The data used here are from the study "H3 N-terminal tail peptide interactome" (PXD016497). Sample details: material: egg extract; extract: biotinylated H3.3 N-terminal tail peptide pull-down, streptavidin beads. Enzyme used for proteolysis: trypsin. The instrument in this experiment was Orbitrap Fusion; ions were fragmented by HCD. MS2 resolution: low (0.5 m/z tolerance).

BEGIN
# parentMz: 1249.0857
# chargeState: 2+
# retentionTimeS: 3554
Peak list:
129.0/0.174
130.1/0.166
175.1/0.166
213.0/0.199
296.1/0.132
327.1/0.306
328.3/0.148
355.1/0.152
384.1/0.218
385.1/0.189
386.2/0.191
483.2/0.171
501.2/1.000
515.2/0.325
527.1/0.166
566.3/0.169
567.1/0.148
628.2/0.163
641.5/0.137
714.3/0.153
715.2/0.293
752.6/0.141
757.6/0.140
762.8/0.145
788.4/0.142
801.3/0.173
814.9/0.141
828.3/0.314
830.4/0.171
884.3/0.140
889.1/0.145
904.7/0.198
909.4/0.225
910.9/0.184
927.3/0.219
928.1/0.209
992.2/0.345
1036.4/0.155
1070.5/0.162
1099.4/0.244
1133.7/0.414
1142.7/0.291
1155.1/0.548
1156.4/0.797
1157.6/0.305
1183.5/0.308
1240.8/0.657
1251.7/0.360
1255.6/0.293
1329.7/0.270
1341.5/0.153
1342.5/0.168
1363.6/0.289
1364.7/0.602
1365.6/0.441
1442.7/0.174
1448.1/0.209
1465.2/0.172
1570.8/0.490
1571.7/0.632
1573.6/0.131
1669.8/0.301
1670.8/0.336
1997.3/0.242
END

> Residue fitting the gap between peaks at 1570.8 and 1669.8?
The separation is 99.0, consistent with valine (V) at residue mass 99.1.

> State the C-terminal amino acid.
Lysine [K].

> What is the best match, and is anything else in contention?
1. MGPGGDEALVGEEVPRDWTPQEK	near certain

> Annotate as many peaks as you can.
y(1)-H2O (129.0), y(3)-H2O (386.2), y(4)-H2O (483.2), y(4) (501.2), b(6) (515.2), b(8) (715.2), y(12)^2+ (757.6), y(6) (788.4), b(9) (828.3), b(10)-H2O (909.4), b(10) (927.3), y(17)^2+ (992.2), y(21)^2+ (1155.1), y(9) (1156.4), y(9) M+1 (1157.6), y(22)^2+ (1183.5), y(10) (1255.6), b(14) (1341.5), y(13) (1570.8), y(14) (1669.8), y(14) M+1 (1670.8)